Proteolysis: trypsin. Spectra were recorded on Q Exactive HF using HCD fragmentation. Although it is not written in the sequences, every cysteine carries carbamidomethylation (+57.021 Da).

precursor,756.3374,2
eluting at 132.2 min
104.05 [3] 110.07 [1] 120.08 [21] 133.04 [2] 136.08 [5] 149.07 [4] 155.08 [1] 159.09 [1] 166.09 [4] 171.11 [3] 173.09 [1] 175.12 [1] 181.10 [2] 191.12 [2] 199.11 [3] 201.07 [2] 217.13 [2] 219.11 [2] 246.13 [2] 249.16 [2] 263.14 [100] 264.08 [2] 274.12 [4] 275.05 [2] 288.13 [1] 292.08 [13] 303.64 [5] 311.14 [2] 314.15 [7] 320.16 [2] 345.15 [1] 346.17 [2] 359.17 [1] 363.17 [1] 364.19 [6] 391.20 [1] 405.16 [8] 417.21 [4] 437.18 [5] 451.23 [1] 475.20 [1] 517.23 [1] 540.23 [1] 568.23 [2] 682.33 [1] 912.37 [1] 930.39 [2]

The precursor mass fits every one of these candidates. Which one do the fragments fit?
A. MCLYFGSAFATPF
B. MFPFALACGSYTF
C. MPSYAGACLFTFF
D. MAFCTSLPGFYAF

MCLYFGSAFATPF, labeled A. Compare the matched b and y ions: 7 for A, 2 for B, 1 for C and 1 for D.

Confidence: high, 99%
Peak labels: 104.05 imm(M) | 120.08 imm(F) | 133.04 imm(C(cam)) | 136.08 imm(Y) | 155.08 AT-H2O internal | 166.09 y1 | 171.11 TP-CO internal | 173.09 AT internal | 181.10 TP-H2O internal | 191.12 AF-CO internal | 199.11 TP internal | 219.11 AF internal | 246.13 CL-CO internal | 263.14 y2 | 264.08 a2 | 274.12 CL internal | 292.08 b2 | 311.14 YF internal | 320.16 FAT internal | 346.17 y3-H2O | 363.17 FGSA internal | 364.19 y3 | 391.20 AFAT internal | 405.16 b3 | 417.21 y4-H2O | 540.23 a4 | 568.23 b4 | 912.37 b8-H2O | 930.39 b8